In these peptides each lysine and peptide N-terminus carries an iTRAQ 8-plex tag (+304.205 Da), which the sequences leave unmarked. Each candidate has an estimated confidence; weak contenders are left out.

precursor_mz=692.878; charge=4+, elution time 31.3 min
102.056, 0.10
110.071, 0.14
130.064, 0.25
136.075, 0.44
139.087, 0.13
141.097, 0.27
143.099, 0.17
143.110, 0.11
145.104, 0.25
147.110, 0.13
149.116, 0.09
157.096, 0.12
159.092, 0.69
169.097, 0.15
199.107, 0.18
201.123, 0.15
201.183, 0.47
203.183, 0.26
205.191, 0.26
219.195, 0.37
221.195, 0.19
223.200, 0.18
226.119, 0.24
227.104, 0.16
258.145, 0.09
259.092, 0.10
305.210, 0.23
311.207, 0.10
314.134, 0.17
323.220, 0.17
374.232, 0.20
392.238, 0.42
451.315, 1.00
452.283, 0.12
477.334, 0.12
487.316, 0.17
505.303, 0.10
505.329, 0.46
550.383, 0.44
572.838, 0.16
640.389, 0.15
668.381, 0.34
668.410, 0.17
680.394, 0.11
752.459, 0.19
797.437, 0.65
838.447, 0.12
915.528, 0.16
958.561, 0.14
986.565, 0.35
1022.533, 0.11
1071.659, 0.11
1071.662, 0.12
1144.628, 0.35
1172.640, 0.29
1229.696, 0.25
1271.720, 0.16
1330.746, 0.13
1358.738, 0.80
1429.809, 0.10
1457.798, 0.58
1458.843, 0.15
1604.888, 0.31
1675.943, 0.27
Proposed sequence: FKSEEEVFAWNNEVK
How sure: very high
Alternatives: none in contention
Modified residues: only the fixed ones
Elemental formula: C106[13C]21H194N29[15N]3O36
Backbone bonds with an ion: 8 of 14
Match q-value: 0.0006
From protein: aldehyde dehydrogenase (NAD(+)) (ALDH7A1, A0ABI7ZYH5)
Organism: Felis catus
Measured neutral mass: 2767.483 Da
Peak identities:
m/z 451.32: y1
m/z 1358.74: b6
m/z 159.09: immonium W
m/z 1457.80: b7
m/z 550.38: y2
m/z 1604.89: b8
m/z 1675.94: b9
m/z 1229.70: b5
m/z 305.21: cleaved tag
m/z 1330.75: a6
m/z 838.45: b9^2
m/z 452.28: b1
m/z 1429.81: a7
m/z 102.06: immonium E

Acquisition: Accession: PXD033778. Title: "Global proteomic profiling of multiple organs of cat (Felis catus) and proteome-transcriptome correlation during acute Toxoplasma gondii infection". The specimen is from Felis catus. Experimental condition: time: 7 days post-infection. Proteolysis: trypsin. Spectra were acquired on TripleTOF 5600.